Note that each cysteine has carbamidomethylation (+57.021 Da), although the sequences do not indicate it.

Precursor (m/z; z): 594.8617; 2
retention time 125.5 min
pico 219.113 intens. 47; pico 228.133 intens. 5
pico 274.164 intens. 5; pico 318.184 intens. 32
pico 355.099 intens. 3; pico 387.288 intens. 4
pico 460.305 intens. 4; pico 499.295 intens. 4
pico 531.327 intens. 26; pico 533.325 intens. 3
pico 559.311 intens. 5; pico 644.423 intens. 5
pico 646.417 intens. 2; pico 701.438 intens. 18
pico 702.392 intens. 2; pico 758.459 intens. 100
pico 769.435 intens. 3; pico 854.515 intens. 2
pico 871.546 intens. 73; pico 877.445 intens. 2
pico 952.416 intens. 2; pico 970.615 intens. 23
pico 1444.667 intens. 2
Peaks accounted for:
* 531.327 = y5
* 644.423 = y6
* 701.438 = y7
* 758.459 = y8
* 871.546 = y9
* 970.615 = y10
* 219.113 = b2
* 318.184 = b3
* 854.515 = y9-NH3
Candidate: AFVIGGLGSIVR
Est. probability: 90%
Mods: none; Molecular formula: C55H93N15O14; Calculated monoisotopic mass: 1187.7026 Da; Precursor mass error: +5.2 ppm; Intensity explained: 88%; Bonds covered: 6 of 11; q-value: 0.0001; Protein: Actin-related protein 2/3 complex subunit 5-B (arpc5-b, Q6DE18); Measured neutral mass: 1187.709 Da; Order taken from the database: A1-F2, G8-R12

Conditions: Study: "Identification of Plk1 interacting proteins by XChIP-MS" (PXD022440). Organism: Xenopus laevis. Digestion was done with trypsin. Measurements were performed with TripleTOF 4600 as the instrument.